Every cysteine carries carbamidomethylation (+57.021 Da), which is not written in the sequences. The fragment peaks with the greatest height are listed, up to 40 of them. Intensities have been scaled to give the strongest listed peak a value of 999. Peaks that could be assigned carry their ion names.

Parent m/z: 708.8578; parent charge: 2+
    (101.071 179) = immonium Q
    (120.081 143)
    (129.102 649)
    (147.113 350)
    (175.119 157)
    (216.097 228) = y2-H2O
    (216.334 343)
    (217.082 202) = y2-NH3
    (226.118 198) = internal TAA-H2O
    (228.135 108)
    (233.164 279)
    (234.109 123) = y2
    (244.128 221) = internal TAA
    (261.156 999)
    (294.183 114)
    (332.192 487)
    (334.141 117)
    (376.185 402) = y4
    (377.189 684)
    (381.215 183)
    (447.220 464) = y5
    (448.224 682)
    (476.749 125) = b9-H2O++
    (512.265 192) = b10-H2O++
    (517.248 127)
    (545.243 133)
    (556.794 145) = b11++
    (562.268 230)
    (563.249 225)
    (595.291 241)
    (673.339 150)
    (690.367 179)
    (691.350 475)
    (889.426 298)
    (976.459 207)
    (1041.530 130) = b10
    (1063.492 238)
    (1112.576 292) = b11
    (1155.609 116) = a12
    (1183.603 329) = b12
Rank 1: LRAPEQSSTAAAQS - 75%; or something unlisted - 25%
Observed mass: 1415.701 Da

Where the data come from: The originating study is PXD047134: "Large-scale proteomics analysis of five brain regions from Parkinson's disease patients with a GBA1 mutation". Sample: Homo sapiens. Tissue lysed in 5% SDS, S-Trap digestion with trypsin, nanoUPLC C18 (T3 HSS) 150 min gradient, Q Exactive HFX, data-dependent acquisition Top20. Proteins were digested with trypsin. Peptides were fragmented with HCD.